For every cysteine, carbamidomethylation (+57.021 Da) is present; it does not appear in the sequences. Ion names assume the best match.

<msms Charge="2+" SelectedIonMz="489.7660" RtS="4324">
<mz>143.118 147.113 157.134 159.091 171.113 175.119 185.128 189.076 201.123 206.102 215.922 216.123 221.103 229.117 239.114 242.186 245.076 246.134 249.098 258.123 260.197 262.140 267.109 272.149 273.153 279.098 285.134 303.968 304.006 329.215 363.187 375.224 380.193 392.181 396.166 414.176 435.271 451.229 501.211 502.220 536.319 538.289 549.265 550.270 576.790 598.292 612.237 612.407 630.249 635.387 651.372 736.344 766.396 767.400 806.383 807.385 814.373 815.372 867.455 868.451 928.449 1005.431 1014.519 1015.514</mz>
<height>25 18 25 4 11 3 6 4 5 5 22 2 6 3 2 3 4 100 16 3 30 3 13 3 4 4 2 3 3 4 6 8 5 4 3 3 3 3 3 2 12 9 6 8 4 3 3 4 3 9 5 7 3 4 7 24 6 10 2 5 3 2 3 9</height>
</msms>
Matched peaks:
y1 175.119
y3 435.271
y4 536.319
y5 635.387
b2 245.076
Potential peptides:
* EDVVTLFR | 90%
Modifications: none
Elemental formula: C44H71N11O14
Calculated monoisotopic mass: 977.5182 Da
Order taken from the database: E1-D2, L6-F7

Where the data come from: Taxon: Bos taurus. Experimental condition: material: hypothalamic arcuate nucleus. Enzyme used for proteolysis: trypsin. Which instrument and fragmentation? Q Exactive HF and HCD.